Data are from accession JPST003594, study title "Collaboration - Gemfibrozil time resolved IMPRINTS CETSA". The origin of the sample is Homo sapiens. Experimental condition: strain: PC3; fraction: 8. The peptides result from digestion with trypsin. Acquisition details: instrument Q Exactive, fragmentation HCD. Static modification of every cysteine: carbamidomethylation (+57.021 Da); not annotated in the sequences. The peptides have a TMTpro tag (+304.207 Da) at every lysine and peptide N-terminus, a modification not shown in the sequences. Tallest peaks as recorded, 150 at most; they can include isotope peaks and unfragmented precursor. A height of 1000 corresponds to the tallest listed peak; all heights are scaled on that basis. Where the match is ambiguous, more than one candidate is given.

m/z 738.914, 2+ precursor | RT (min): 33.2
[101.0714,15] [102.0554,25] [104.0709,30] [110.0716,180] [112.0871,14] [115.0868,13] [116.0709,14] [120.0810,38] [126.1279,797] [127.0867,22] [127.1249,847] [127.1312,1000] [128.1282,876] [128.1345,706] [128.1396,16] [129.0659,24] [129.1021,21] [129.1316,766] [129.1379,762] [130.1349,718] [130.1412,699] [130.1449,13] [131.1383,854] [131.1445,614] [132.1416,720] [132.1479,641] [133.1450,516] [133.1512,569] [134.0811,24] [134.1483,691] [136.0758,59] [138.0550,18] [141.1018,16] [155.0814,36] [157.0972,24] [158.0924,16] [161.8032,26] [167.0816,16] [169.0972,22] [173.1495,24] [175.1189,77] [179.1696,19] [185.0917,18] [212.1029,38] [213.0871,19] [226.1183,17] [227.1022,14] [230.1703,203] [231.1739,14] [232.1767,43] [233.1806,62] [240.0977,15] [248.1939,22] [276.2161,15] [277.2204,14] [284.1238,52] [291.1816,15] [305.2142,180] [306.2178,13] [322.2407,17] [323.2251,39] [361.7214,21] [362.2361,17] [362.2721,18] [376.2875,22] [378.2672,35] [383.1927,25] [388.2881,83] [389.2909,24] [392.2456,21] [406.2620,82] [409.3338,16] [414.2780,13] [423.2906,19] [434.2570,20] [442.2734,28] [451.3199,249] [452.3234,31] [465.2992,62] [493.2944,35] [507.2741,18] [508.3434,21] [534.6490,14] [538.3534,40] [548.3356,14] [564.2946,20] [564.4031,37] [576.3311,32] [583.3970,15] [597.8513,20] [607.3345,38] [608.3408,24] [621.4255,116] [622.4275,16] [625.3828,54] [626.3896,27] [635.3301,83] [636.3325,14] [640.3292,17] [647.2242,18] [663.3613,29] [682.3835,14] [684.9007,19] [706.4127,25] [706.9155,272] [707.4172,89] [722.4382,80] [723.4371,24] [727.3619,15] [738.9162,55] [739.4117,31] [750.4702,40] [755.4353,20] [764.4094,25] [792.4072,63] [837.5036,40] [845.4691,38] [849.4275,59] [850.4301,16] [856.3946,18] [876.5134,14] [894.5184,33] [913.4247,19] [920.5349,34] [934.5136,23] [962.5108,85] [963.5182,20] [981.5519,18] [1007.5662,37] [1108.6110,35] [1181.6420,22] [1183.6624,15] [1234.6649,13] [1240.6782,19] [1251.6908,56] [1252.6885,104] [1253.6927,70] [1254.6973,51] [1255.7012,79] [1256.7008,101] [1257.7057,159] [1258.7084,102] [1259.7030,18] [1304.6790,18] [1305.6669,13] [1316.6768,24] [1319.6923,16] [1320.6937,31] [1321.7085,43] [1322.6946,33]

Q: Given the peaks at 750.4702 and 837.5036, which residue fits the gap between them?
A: Measured gap 87.0334 versus residue mass 87.0320: a match to serine (S).

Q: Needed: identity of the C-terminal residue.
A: Residue: lysine (K).

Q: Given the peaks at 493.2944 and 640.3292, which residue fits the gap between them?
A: A gap of 147.0348 fits methionine (M) with oxidation, residue mass 147.0354.

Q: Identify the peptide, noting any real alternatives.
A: TSM[Oxidation]SEGIK, probability 0.99

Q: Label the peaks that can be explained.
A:
  102.0554 immonium E
  126.1279 tag reporter
  127.1249 tag reporter
  127.1312 tag reporter
  128.1282 tag reporter
  128.1345 tag reporter
  128.1396 tag reporter
  129.1316 tag reporter
  129.1379 tag reporter
  130.1349 tag reporter
  130.1412 tag reporter
  130.1449 tag reporter
  131.1383 tag reporter
  131.1445 tag reporter
  132.1416 tag reporter
  132.1479 tag reporter
  133.1450 tag reporter
  133.1512 tag reporter
  134.1483 tag reporter
  305.2142 cleaved tag
  306.2178 cleaved tag 13C
  378.2672 a1
  406.2620 b1
  451.3199 y1
  452.3234 y1 13C
  465.2992 a2
  493.2944 b2
  564.4031 y2
  576.3311 b3-CH4SO
  621.4255 y3
  622.4275 y3 13C
  640.3292 b3
  663.3613 b4-CH4SO
  706.9155 precursor-CH4SO^2
  707.4172 precursor-CH4SO^2 13C
  727.3619 b4
  738.9162 precursor^2
  739.4117 precursor^2 13C
  750.4702 y4
  792.4072 b5-CH4SO
  837.5036 y5
  849.4275 b6-CH4SO
  850.4301 b6-CH4SO 13C
  913.4247 b6
  920.5349 y6-CH4SO
  962.5108 b7-CH4SO
  963.5182 b7-CH4SO 13C
  1007.5662 y7-CH4SO

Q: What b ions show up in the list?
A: b1, b2, b3, b4 and b6.

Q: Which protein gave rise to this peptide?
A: Serine/threonine-protein kinase 35 (STK35, Q8TDR2), residues 496 to 503.

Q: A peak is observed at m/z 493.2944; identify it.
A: m/z 493.2944, ion b2, the first 2 residues (TS), charge 1+.